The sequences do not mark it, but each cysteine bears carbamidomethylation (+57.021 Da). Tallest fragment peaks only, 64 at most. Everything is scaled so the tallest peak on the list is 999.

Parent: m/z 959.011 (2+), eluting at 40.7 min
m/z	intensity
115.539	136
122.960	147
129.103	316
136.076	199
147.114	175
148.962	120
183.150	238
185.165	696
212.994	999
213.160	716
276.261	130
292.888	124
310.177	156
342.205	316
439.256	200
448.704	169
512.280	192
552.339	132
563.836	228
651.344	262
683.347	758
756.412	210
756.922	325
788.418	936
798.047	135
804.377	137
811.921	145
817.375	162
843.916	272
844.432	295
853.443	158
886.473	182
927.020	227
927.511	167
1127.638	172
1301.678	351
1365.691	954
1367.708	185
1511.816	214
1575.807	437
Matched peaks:
147.11 y1
310.18 y2
512.28 y4
1365.69 y12
683.35 y12²⁺
1575.81 y14
788.42 y14²⁺
213.16 b2
342.21 b3
439.26 b4
552.34 b5
129.10 y1-H2O
756.41 y14-CH4SO²⁺
844.43 y15-NH3²⁺
185.17 a2
927.02 precursor-CH4SO²⁺
136.08 Imm-Y
Leading candidate: VIEPLPAAM[Oxidation]VRPDTTYK (probable)
Elemental formula: C86H141N21O26S; Calculated mass: 1916.0077 Da; Intensity explained: 57%; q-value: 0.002; Protein match: ferroxidase (cp, Q7ZU12)

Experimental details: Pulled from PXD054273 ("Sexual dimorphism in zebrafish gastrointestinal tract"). The sample originates from Danio rerio. The sample: material: gastrointestinal tract. Proteins were proteolysed with trypsin. Tandem mass spectra were obtained on Q Exactive HF by means of HCD fragmentation.